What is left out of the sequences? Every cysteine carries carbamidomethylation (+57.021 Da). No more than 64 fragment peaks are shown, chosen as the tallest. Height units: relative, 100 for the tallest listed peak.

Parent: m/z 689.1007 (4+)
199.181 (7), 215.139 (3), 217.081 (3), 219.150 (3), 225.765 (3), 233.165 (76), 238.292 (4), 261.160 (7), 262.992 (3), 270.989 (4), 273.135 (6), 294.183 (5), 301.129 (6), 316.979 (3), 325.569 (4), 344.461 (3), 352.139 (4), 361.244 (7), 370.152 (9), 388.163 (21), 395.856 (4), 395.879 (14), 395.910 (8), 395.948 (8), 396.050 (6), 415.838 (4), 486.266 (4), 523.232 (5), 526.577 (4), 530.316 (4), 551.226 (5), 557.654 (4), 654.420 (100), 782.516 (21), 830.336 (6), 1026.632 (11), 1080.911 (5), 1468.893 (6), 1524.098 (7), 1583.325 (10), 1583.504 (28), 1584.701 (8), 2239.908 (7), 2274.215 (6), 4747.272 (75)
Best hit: FIYSHYPFDENWQMLKPPVTLK - about even, 60% / something else - about even, 40%
Peaks accounted for:
- y3, 361.244
- y6, 654.420
- y7, 782.516
- y9, 1026.632
- b2, 261.160
- a2, 233.165
- internal TL, 215.139
- internal HY-CO, 273.135
- internal PPV, 294.183
- internal HY, 301.129
- internal YSH-H2O, 370.152
- internal YSH, 388.163
- internal YSHY, 551.226

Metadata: The sample was prepared from Schistosoma mansoni. The sample: material: esophageal fragment; time: adult, 45 days after mouse infection. The peptides come from proteins digested with trypsin.